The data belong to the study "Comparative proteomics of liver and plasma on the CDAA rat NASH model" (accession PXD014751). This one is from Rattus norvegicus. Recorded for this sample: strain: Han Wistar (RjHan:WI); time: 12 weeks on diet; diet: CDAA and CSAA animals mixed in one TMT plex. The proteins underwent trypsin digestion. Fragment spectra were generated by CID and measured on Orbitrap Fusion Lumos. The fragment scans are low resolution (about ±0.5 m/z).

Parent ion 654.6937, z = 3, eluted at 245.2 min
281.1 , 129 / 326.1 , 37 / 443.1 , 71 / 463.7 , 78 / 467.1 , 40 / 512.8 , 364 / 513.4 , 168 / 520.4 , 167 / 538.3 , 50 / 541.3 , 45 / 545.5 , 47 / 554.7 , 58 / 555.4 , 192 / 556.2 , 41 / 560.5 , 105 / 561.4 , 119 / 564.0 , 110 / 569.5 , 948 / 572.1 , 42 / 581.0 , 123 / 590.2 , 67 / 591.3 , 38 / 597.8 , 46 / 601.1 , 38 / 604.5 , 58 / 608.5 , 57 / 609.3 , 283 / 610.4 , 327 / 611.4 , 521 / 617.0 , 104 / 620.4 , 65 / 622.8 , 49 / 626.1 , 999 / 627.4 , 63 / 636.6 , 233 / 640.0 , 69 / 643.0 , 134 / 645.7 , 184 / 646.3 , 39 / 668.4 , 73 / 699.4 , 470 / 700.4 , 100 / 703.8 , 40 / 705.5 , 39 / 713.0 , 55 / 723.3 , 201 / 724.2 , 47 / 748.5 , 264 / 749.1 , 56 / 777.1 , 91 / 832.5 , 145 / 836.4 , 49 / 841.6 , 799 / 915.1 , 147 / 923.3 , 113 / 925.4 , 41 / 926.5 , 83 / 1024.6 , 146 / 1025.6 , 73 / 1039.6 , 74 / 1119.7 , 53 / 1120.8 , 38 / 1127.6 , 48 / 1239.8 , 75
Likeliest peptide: [TMT6plex]-VLILGSGGLSIGQAGEFD
Est. probability: 90%
Runners-up: -
Molecular formula: C85[13C]4H145N20[15N]O28; Share of listed intensity explained: 37%; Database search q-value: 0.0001; Order taken from the database: V1-I3, G5-G8, G12-Q13
Fragment assignments:
281.1	y2
467.1	y4
520.4	b9^2+
538.3	y5
555.4	b3
556.2	b3 13C
564.0	b10^2+
611.4	b11-H2O^2+
620.4	b11^2+
640.0	b12-H2O^2+
668.4	b4
713.0	b13^2+
723.3	y7
724.2	y7 13C
748.5	b14^2+
777.1	b15^2+
832.5	b16-H2O^2+
836.4	y8
841.6	b16^2+
915.1	b17^2+
923.3	y9
926.5	b8
1039.6	b9
1239.8	b11